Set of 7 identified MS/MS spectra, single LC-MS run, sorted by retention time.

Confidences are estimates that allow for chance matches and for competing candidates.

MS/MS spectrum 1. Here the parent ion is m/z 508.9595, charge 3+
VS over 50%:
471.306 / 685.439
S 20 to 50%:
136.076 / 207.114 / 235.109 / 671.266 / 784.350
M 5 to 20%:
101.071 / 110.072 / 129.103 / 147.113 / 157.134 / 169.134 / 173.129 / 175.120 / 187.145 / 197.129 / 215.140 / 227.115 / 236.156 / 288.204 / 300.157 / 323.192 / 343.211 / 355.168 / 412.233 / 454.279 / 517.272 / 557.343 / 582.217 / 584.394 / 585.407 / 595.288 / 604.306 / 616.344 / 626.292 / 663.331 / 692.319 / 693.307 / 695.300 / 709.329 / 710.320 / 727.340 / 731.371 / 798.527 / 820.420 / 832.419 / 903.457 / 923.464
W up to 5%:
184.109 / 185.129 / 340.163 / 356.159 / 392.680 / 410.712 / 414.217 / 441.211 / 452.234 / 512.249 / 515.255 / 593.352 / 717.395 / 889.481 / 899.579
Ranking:
1) NPQTGQTITIPARK [very high]
Modified residues: none
Chemical formula: C65H113N21O21
Protein's organism: Nitratidesulfovibrio vulgaris
Stretches of unproven order: N1-Q3, G5-Q6, P11-R13
Ions assigned: 471.306 y4 | 685.439 y6 | 129.103 y1-H2O | 584.394 y5 | 727.340 b7 | 236.156 y4++ | 709.329 b7-H2O | 626.292 b6 | 710.320 b7-NH3 | 798.527 y7 | 454.279 y4-NH3 | 101.071 imm(Q) | 147.113 y1 | 923.464 b9-H2O | 512.249 internal PQTGQ | 340.163 b3 | 593.352 y11++ | 441.211 b4 | 899.579 y8 | 184.109 a2

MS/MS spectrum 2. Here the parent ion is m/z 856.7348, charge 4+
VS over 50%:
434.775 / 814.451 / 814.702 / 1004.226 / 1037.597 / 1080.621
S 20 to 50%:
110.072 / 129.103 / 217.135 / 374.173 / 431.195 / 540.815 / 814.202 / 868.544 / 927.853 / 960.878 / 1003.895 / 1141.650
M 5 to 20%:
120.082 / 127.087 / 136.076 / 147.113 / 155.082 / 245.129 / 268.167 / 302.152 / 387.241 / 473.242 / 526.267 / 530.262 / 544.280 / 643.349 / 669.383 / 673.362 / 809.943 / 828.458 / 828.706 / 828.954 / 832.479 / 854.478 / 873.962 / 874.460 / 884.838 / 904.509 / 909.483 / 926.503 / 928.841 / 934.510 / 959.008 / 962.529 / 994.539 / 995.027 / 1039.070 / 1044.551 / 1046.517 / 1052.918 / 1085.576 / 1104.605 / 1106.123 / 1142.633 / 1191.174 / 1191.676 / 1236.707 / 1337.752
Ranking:
1) IGPFEVESALVAHPAVVEAAVTGVPDPLRGQAVK [high]
Modified residues: none
Chemical formula: C155H251N41O46
Protein's organism: Nitratidesulfovibrio vulgaris
Stretches of unproven order: S8-L10, P14-V17, E18-A19, G23-V24, P25-D26, P27-V33
Ions assigned: 1080.621 y10 | 814.451 y32++++ 13C | 814.702 y32++++ 13C2 | 1037.597 y21++ | 1004.226 y30+++ 13C | 434.775 y8++ | 540.815 y10++ | 814.202 y32++++ | 927.853 y28+++ | 868.544 y8 | 960.878 y29+++ | 217.135 internal PF-CO | 129.103 y1-H2O | 110.072 imm(H) | 374.173 internal PFE | 1003.895 y30+++ | 1141.650 y23++ | 431.195 internal GPFE | 884.838 y27+++ | 120.082 imm(F) | 1191.676 y24++ 13C | 245.129 internal PF | 1142.633 b11 | 828.706 y33++++ 13C | 1106.123 y22++ | 828.954 y33++++ 13C2 | 1052.918 y31+++ | 155.082 internal GP | 994.539 b20++ | 147.113 y1 | 1337.752 y13 | 1236.707 y12 | 669.383 y13++ | 302.152 internal GPF | 127.087 internal GP-CO | 828.458 y33++++ | 544.280 b5 | 854.478 y17++ | 473.242 internal PFEV | 526.267 b5-H2O | 268.167 b3 | 959.008 b19++ | 1191.174 y24++ | 1085.576 b22-H2O++ | 643.349 b6

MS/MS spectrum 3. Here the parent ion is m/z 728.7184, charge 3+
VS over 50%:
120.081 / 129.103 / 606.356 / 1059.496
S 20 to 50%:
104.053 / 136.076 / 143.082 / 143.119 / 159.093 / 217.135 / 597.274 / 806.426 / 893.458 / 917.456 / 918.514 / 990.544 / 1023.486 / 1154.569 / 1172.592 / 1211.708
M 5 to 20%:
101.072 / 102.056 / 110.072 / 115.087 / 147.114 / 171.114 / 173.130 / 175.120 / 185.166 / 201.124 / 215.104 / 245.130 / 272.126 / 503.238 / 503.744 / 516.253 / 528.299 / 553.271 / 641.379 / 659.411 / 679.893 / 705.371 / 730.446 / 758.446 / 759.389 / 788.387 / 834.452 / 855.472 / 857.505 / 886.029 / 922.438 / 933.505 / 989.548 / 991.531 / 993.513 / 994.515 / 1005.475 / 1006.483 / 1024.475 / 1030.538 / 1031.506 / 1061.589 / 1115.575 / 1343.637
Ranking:
1) AKGDLIMMGIGGFSPLNGFMK [high]
Modified residues: none
Chemical formula: C98H158N24O26S3
Protein's organism: Nitratidesulfovibrio vulgaris
Stretches of unproven order: A1-G9, G11-F13, P15-M20
Ions assigned: 120.081 imm(F) | 129.103 y1-H2O | 806.426 y7 | 104.053 imm(M) | 1154.569 y11 | 893.458 y8 | 917.456 b9 | 1023.486 y9-NH3 | 147.114 y1 | 1030.538 b10
Probably co-isolated: FAIRDMGMTVAAGMAIQVTAK/3 at m/z 728.05, with 659.411 y6 | 730.446 y7 | 918.514 y9 | 989.548 y10

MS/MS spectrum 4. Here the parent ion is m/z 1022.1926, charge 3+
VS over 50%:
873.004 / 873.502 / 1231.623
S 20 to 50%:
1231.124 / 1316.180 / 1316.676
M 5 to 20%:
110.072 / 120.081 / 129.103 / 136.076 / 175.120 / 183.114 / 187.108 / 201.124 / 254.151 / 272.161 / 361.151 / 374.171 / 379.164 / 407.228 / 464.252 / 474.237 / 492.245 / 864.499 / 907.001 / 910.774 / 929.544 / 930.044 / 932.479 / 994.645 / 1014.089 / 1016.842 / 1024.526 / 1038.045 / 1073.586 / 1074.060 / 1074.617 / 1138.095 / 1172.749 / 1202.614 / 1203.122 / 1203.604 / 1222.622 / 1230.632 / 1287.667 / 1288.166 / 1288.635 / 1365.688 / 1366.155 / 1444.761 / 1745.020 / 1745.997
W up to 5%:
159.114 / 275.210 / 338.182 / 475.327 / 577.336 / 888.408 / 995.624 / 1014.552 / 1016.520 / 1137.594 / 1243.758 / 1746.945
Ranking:
1) LSAYGIGEEAFDAIIAGLKEKGHTAMSER [high]
Modified residues: none
Chemical formula: C134H214N36O44S
Protein's organism: Nitratidesulfovibrio vulgaris
Stretches of unproven order: L1-S2, Y4-G5, G7-E8, E9-K21, G22-E28
Ions assigned: 254.151 b3-H2O | 136.076 imm(Y) | 120.081 imm(F) | 492.245 b5 | 1230.632 y23++ | 175.120 y1 | 374.171 y3-NH3 | 474.237 b5-H2O | 183.114 b2-H2O | 110.072 imm(H) | 464.252 a5 | 272.161 b3 | 201.124 b2 | 1016.520 precursor-NH3+++ | 1137.594 y21++ | 888.408 y8

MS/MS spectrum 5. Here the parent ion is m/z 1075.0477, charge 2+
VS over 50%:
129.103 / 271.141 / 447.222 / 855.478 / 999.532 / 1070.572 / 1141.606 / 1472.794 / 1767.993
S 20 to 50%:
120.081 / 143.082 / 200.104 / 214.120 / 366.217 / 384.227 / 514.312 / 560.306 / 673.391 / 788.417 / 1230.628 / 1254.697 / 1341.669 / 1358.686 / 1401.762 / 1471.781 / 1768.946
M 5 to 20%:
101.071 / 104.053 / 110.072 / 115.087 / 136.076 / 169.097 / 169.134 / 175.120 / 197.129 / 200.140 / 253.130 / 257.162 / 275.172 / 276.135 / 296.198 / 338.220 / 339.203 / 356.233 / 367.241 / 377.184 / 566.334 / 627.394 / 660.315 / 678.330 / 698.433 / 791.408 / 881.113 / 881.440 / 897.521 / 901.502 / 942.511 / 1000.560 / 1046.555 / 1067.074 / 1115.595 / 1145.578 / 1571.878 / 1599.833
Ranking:
1) IGMTFQIQDDVLDLIGDQK [very high]
Modified residues: none
Chemical formula: C94H153N23O32S
Protein's organism: Methanococcus maripaludis
Stretches of unproven order: I1-F5, G16-D17, Q18-K19
Ions assigned: 1472.794 y13 13C | 447.222 y4 | 129.103 y1-H2O | 1358.686 y12 | 1471.781 y13 | 1230.628 y11 | 673.391 y6 | 788.417 y7 | 1341.669 y12-NH3 | 120.081 imm(F) | 560.306 y5 | 901.502 y8 | 678.330 b6 | 1000.560 y9 | 275.172 y2 | 791.408 b7 | 1115.595 y10 | 101.071 imm(Q) | 257.162 y2-H2O | 660.315 b6-H2O | 1599.833 y14 | 377.184 internal TFQ | 104.053 imm(M)

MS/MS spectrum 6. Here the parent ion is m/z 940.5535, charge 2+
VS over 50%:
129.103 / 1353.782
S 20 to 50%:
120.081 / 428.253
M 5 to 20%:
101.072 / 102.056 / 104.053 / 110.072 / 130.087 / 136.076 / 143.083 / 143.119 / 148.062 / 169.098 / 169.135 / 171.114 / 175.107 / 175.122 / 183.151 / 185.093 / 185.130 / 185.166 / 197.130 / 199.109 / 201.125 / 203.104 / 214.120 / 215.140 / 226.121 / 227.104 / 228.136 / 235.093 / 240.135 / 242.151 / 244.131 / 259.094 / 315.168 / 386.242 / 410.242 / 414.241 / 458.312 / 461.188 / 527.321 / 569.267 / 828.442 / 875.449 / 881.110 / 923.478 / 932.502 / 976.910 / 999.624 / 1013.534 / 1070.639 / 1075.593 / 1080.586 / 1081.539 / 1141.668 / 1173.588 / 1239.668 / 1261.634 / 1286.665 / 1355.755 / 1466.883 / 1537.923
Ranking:
1) VSGVALPDAASLLLDIAVR [high]
Modified residues: none
Chemical formula: C84H146N22O26
Protein's organism: Nitratidesulfovibrio vulgaris
Stretches of unproven order: V1-G3, P7-A9, S11-D15, I16-V18
Ions assigned: 1353.782 y13 | 315.168 internal SGVA | 414.241 b5 | 244.131 b3 | 527.321 b6 | 175.122 y1 | 228.136 internal GVA | 1537.923 y15 | 226.121 b3-H2O | 458.312 y4 | 1466.883 y14 | 999.624 y9 | 386.242 a5 | 169.098 b2-H2O | 1070.639 y10

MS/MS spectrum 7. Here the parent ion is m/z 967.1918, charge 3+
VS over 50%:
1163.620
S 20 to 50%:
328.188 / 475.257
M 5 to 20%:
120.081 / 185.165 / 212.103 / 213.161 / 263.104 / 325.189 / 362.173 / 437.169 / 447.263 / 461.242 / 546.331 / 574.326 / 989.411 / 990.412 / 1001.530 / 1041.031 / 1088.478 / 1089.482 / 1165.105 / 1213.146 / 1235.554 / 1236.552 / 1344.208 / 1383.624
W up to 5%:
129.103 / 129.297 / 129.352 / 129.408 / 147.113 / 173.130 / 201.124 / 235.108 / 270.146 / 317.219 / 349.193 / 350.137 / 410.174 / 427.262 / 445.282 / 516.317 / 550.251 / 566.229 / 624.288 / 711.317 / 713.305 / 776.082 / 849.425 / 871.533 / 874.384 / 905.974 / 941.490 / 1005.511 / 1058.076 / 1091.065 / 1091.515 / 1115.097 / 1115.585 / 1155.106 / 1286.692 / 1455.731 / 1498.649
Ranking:
1) LVDFVPNLPMNEAFRVADEIIAQAVK [high]
Modified residues: none
Chemical formula: C132H211N33O38S
Protein's organism: Methanococcus maripaludis
Stretches of unproven order: L1-V2, P9-D18, E19-I21, A24-V25
Ions assigned: 1163.620 y21++ | 475.257 b4 | 328.188 b3 | 362.173 internal VDF | 1001.530 y18++ | 447.263 a4 | 263.104 internal DF | 185.165 a2 | 546.331 a5 | 213.161 b2 | 574.326 b5 | 120.081 imm(F) | 212.103 internal PN | 461.242 internal VDFV | 1213.146 y22++ | 325.189 internal PNL | 1344.208 y24++ | 235.108 internal DF-CO | 871.533 y8 | 1155.106 y21-NH3++ | 516.317 y5 | 129.103 y1-H2O | 1058.076 y19++ | 1115.097 y20++ | 317.219 y3 | 147.113 y1 | 445.282 y4 | 1286.692 y23++ | 427.262 y8-H2O++
Probably co-isolated: ISSFDFFVDYSGSMAMK/2 at m/z 966.44, with 201.124 b2 | 349.193 y3 | 550.251 b5 | 624.288 y6 | 711.317 y7 | 874.384 y8 | 989.411 y9 | 1088.478 y10 | 1235.554 y11

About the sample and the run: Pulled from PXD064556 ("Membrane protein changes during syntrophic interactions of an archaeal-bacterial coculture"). The study covers Nitratidesulfovibrio vulgaris str. Hildenborough and Methanococcus maripaludis S2. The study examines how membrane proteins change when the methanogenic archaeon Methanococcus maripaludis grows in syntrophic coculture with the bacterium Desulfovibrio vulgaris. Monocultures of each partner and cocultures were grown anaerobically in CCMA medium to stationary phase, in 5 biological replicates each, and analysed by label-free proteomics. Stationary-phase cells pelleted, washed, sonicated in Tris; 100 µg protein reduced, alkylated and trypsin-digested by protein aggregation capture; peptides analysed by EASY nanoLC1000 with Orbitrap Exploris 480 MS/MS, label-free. Recorded for this sample: material: whole cells; medium: CCMA medium, anaerobic, 37 °C; time: stationary phase. The peptides result from digestion with trypsin. The spectra come from Orbitrap Exploris 480, and fragmentation was by HCD.